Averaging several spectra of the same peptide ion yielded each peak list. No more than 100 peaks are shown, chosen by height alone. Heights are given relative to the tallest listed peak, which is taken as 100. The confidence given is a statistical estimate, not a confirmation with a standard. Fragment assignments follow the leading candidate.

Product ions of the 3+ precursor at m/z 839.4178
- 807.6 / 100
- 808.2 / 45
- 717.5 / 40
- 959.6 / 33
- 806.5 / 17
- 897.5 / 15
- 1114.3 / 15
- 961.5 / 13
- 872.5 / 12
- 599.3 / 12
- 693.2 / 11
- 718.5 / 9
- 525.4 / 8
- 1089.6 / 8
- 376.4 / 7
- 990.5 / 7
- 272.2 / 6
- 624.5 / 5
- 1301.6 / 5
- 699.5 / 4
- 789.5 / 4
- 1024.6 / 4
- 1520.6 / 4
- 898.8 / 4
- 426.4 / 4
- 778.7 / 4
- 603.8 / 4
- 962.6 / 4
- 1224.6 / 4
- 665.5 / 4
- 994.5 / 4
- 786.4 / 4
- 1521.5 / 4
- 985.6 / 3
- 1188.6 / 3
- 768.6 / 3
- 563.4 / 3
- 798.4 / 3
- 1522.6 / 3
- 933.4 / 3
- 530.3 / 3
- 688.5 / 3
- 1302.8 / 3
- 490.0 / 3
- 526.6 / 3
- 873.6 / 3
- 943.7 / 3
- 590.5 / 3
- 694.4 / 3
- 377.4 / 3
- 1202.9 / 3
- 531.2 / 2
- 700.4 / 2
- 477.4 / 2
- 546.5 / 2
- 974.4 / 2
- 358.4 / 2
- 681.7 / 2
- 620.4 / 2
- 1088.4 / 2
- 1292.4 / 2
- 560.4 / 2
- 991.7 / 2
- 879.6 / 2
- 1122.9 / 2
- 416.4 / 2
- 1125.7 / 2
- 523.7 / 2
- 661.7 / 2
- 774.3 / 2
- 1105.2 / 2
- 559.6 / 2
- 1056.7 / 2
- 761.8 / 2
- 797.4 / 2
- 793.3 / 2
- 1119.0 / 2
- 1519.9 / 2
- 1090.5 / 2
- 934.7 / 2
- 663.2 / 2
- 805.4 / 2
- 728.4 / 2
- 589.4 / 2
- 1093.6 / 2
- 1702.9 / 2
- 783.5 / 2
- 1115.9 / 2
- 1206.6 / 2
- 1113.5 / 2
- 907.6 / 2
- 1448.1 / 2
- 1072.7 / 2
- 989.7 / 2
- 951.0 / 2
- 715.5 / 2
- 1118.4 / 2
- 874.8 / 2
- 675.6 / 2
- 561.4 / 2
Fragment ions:
- 272.2: y2 +PR
- 599.3: y5 +PDD
- 1292.4: y11
- 699.5: b4
- 1024.6: b7 +PDI
- 1125.7: b8 +T
- 1224.6: b9 +V
- 959.6: b15^2
- 1114.3: b18-H2O^2
Proposed peptide: [TMT6plex]-ELINPDITVTM[Oxidation]TENTPDDPR
P(correct): 90%
Molecular formula: C103[13C]4H175N26[15N]O40S
Calculated monoisotopic mass: 2515.2315 Da
Cleavages seen: 6 of 19
Order taken from the database: E1-N4, P5-I7, T10-T15, P16-D18, P19-R20

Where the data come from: The sample analysed here came from Zea mays. MS/MS fragmentation: CID. MS2 resolution: low (0.5 m/z tolerance).